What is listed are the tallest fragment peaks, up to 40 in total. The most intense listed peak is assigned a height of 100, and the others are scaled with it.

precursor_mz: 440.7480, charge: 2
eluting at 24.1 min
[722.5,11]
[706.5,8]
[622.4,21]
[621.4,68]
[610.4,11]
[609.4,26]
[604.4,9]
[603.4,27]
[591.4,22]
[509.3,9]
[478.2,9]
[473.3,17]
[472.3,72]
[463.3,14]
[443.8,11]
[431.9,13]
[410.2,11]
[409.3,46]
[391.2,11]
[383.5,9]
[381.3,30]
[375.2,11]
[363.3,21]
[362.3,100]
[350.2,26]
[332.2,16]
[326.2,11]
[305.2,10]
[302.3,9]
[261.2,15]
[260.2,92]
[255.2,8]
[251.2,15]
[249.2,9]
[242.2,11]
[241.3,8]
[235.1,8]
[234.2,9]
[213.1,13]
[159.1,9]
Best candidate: GTIHPDIK
Probability: 99%
Also possible: none
Modified residues: none | Formula: C39H65N11O12 | Calculated mass: 879.4814 Da | Precursor mass error: +0.0 ppm | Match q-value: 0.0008 | Residues whose order the peaks leave open: G1-T2, I7-K8
Ions assigned: 159.1 b2; 242.2 y2-H2O; 260.2 y2; 305.2 y5++; 375.2 y3; 391.2 b4-H2O; 409.3 b4; 410.2 b4 13C; 431.9 p-H2O++; 472.3 y4; 473.3 y4 13C; 591.4 y5-H2O; 603.4 b6-H2O; 604.4 b6-H2O 13C; 609.4 y5; 610.4 y5 13C; 621.4 b6; 622.4 b6 13C; 706.5 a7; 722.5 y6

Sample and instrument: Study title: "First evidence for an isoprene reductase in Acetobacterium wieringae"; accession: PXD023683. Conditions of this sample: organism: enrichment culture (Acetobacterium wieringae and Comamonas sp.); material: cells; medium: H2/bicarbonate minimal medium; treatment: isoprene; time: 10 days. Enzymatic digestion was performed using trypsin. MS/MS on Orbitrap Fusion Lumos, fragmentation by HCD. Low-resolution MS/MS; allow 0.5 m/z on fragment masses.